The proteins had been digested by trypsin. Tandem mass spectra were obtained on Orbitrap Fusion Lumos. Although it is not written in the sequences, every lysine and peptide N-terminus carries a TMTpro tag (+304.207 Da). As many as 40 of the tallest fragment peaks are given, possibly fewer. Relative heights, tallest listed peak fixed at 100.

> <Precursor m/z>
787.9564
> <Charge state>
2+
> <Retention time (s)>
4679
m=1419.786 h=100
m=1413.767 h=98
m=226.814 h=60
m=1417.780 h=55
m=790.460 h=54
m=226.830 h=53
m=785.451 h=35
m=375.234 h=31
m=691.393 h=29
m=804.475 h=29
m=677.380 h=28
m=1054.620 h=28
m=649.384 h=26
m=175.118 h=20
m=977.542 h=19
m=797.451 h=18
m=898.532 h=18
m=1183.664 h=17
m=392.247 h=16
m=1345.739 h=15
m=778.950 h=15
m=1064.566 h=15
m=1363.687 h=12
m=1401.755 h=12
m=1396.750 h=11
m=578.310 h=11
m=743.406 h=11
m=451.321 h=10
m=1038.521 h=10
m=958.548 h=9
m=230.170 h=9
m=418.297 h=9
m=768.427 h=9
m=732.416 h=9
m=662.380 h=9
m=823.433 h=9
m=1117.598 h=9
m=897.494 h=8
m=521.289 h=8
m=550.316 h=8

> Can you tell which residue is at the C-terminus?
The residue is arginine (R).

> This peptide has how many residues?
Residue count: 12.

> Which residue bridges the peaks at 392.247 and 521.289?
The two peaks differ by 129.042; this matches glutamate (E), residue mass 129.043.

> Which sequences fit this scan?
1. SEGVLPAIESLR | 0.99

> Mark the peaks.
{"y1": 175.12, "y3": 375.23, "b1": 392.25, "b2": 521.29, "a3": 550.32, "b3": 578.31, "b4": 677.38, "y7-NH3": 768.43, "precursor-H2O 2+": 778.95, "y7": 785.45, "b5": 790.46, "y8": 898.53, "b7": 958.55, "y10": 1054.62, "y11": 1183.66}
Likely co-fragmented peptide: SGTVTFTPEVGSAAFETSLR [z=3] - b4 649.38, y7 823.43, b6 897.49, y10 1038.52, y13 1363.69